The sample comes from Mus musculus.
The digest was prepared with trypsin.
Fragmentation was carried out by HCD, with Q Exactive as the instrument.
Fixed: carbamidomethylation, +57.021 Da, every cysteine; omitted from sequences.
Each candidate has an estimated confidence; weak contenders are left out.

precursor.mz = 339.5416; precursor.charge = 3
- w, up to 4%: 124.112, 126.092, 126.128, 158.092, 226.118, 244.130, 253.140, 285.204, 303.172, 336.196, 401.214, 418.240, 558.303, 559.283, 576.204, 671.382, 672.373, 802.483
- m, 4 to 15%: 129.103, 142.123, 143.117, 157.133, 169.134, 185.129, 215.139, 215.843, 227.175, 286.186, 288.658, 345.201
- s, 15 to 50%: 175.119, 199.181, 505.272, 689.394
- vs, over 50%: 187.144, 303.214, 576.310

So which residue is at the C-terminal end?
R = arginine.

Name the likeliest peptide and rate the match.
TIILASDKR - 99%

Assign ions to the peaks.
{"157.133": "int. LA-CO", "158.092": "y1-NH3", "175.119": "y1", "185.129": "int. LA", "187.144": "a2", "199.181": "int. II-CO", "215.139": "b2", "227.175": "int. II", "244.130": "int. DK", "253.140": "y4++", "285.204": "y2-H2O", "286.186": "y2-NH3", "288.658": "y5++", "303.214": "y2", "336.196": "y6-H2O++", "345.201": "y6++", "401.214": "y3-NH3", "418.240": "y3", "505.272": "y4", "558.303": "y5-H2O", "559.283": "y5-NH3", "576.310": "y5", "671.382": "y6-H2O", "672.373": "y6-NH3", "689.394": "y6", "802.483": "y7"}

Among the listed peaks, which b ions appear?
b2.

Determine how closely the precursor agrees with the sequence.
Expected m/z 339.5415; deviation +0.4 ppm.

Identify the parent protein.
Major urinary protein 11 (Mup11, P04938), residues 40 to 48; number of other genes with the same peptide: 15.